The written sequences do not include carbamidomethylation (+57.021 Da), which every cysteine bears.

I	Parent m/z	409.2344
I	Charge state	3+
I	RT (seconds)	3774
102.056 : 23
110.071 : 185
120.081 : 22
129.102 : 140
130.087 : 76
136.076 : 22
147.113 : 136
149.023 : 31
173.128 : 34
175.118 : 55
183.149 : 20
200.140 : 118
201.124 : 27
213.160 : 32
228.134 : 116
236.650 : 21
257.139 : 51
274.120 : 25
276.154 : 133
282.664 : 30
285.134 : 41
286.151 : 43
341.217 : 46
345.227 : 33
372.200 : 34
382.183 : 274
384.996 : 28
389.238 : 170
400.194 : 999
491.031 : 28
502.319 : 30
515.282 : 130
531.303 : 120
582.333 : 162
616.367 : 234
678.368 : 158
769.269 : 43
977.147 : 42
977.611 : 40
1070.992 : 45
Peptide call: ERNPLNILEK (99%)
Mass error: -1.0 ppm
Explained intensity: 64%
Cleavages seen: 7 of 9
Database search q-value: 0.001
Protein: Dynein heavy chain at 16F (Dhc16F, Q9VWZ3)
Order not shown by the fragments: E1-R2, P4-L5
Annotation:
  147.113 y(1) +K
  276.154 y(2) +E
  389.238 y(3) +L
  502.319 y(4) +I
  616.367 y(5) +N
  286.151 b(2) +ER
  400.194 b(3) +N
  129.102 y(1)-H2O
  130.087 y(1)-NH3
  382.183 b(3)-H2O
  102.056 a(1)
  372.200 a(3)
  200.140 int(LN-CO)
  228.134 int(LN)
  341.217 int(LNI)

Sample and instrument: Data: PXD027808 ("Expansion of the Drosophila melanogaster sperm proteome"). Species of origin: Drosophila melanogaster. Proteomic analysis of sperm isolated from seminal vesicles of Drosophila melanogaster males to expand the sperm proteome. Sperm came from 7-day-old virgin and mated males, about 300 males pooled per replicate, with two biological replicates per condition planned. Sample conditions: strain: w1118; material: sperm from seminal vesicles; time: 7 days old; medium: cornmeal medium. Enzyme: trypsin. Spectra from Q Exactive.